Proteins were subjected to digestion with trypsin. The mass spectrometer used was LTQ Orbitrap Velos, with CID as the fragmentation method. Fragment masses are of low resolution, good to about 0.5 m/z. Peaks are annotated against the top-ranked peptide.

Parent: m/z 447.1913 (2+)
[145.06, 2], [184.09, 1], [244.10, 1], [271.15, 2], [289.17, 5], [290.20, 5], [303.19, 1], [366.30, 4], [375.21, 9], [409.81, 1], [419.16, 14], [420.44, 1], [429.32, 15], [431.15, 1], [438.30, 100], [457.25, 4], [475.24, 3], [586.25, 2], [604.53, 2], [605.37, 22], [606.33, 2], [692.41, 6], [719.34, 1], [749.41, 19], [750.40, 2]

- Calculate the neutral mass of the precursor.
  Neutral mass: 892.368 Da; formula: (m/z − 1.00728) × 2.

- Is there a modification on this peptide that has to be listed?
  None.

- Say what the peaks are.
  145.06 → b2+
184.09 → b3-H2O+
271.15 → b4-H2O+
289.17 → b4+
290.20 → y2+
366.30 → y6-H2O++
375.21 → y6++
419.16 → y3+
438.30 → p-H2O++
457.25 → b5-H2O+
475.24 → b5+
586.25 → b6-H2O+
605.37 → y4+
606.33 → y4+ isotope
692.41 → y5+
719.34 → b7+
749.41 → y6+
750.40 → y6+ isotope

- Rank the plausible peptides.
  GSGSWEDR
P(correct): 99%

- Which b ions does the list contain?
  b2, b4, b5 and b7.

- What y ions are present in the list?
  y2, y3, y4, y5 and y6.